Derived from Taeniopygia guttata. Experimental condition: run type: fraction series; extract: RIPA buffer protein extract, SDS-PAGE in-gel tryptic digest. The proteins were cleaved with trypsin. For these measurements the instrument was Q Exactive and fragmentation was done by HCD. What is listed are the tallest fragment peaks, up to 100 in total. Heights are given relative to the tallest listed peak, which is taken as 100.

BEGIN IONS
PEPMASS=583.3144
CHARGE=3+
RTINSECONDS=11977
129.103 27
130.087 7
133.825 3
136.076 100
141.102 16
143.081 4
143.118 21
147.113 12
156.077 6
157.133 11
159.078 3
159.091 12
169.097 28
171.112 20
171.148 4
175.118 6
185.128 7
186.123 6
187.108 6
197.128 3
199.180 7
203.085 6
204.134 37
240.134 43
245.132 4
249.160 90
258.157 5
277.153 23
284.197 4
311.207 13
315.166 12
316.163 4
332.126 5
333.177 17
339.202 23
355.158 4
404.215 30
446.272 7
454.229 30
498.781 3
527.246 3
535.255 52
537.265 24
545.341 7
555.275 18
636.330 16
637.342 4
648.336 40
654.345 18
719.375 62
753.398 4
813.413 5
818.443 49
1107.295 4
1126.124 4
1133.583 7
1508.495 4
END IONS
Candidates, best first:
* LYPAAVDTVVAIMAEGK, probability 0.99
PTMs: none | Chemical formula: C79H130N18O24S | Calculated monoisotopic mass: 1746.9226 Da | Cleavages seen: 10 of 16 | From protein: Malignant T-cell-amplified sequence (MCTS1, A0A674HN73) | Residues: 137-153 | Residues the ladder does not order: L1-Y2, P3-V6, D7-V9
Fragment annotation: 147.113 = y1+; 204.134 = y2+; 333.177 = y3+; 404.215 = y4+; 535.255 = y5+; 648.336 = y6+; 719.375 = y7+; 818.443 = y8+; 1133.583 = y11+; 277.153 = b2+; 129.103 = y1-H2O+; 130.087 = y1-NH3+; 186.123 = y2-H2O+; 187.108 = y2-NH3+; 315.166 = y3-H2O+; 316.163 = y6-NH3++; 813.413 = b8-H2O+; 249.160 = a2+; 141.102 = int. PA-CO; 143.081 = int. AA; 143.118 = int. AV-CO; 157.133 = int. AI-CO; 169.097 = int. PA; 171.112 = int. AV; 185.128 = int. AI; 203.085 = int. MA; 240.134 = int. PAA; 245.132 = int. IM; 284.197 = int. VAI; 332.126 = int. MAE; 339.202 = int. PAAV; 454.229 = int. PAAVD; 555.275 = int. PAAVDT; 136.076 = immonium Y